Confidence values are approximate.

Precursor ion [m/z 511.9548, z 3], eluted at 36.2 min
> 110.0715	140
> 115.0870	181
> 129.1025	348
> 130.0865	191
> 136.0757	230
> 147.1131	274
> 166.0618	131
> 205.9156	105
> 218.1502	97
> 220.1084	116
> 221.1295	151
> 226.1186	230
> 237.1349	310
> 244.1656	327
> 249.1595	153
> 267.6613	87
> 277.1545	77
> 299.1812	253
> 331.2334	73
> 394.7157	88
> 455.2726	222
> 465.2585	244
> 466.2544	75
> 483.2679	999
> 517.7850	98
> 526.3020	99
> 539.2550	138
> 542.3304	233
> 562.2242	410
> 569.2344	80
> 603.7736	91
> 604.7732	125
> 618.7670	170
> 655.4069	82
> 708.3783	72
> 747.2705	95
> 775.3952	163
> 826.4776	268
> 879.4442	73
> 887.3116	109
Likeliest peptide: RAAPSPQGNIANLPK
How sure: 0.99
Not ruled out: none
Elemental formula: C66H112N22O20
Calculated mass: 1532.8423 Da
Explained intensity: 53%
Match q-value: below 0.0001
Protein: Uncharacterized protein (Esi_0012_0107, D8LDI8)
Protein's organism: Ectocarpus siliculosus
Precursor neutral mass: 1532.843 Da
Identified fragments:
- y1-H2O, 129.1025
- y1-NH3, 130.0865
- y1, 147.1131
- internal PQ, 226.1186
- y2, 244.1656
- b3, 299.1812
- a5, 455.2726
- b5-H2O, 465.2585
- b5, 483.2679
- y10-NH3^2+, 517.7850
- y10^2+, 526.3020
- y5, 542.3304
- b7, 708.3783
- y8, 826.4776
- b9, 879.4442

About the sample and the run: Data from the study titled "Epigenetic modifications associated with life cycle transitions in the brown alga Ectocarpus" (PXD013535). Sample: Ectocarpus siliculosus. Experimental condition: strain: Ec32; material: histones from isolated nuclei; extract: acid-extracted histones, SDS-PAGE gel band, protease digest. The protease here was trypsin. These are HCD spectra acquired on Q Exactive HF-X.